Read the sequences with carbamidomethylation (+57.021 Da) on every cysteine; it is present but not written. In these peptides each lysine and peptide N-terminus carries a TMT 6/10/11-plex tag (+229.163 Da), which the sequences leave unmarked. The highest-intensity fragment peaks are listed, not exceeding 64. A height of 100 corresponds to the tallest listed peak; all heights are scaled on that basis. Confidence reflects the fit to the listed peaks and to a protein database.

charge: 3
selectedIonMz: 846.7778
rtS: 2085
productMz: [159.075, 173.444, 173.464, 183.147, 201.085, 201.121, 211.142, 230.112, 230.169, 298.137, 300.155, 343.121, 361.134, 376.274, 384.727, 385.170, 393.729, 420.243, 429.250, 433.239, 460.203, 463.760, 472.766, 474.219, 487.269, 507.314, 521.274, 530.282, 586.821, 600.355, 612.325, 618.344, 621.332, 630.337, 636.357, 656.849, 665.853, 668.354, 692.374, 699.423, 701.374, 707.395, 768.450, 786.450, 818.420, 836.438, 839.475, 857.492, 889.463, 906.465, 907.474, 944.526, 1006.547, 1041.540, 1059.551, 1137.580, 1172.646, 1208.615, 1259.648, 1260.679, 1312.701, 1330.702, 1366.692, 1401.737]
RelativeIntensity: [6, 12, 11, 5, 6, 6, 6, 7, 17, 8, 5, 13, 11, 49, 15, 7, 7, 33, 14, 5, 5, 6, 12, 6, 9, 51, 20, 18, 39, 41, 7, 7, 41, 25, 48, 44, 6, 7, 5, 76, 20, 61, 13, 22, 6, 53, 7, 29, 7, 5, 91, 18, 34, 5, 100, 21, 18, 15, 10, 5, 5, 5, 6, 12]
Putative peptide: EGAIVSASDISAAMVAEAEMK
Match confidence: high
Matched intensity: 68%
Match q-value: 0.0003
Stretches of unproven order: E1-A3, S11-A12
Identified fragments: int. SA 159.075, int. AE 201.085, int. IS 201.121, int. SAA 230.112, intact tag 230.169, int. VAE 300.155, int. SASD 361.134, y1 376.274, b3 487.269, y2 507.314, b4 600.355, y3-H2O 618.344, y3 636.357, b5 699.423, y4 707.395, b6-H2O 768.450, b6 786.450, y5-H2O 818.420, y5 836.438, b7-H2O 839.475, b7 857.492, y6-H2O 889.463, y6 907.474, b8 944.526, y7 1006.547, b9-H2O 1041.540, b9 1059.551, y8 1137.580, b10 1172.646, y9 1208.615, b12-H2O 1312.701, b12 1330.702, y11 1366.692, b13 1401.737

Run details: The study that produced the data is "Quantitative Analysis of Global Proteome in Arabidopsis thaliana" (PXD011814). Organism(s): Arabidopsis thaliana. Sample details: material: seedling. The enzyme used for digestion was trypsin. Instrument = Q Exactive; fragmentation = HCD.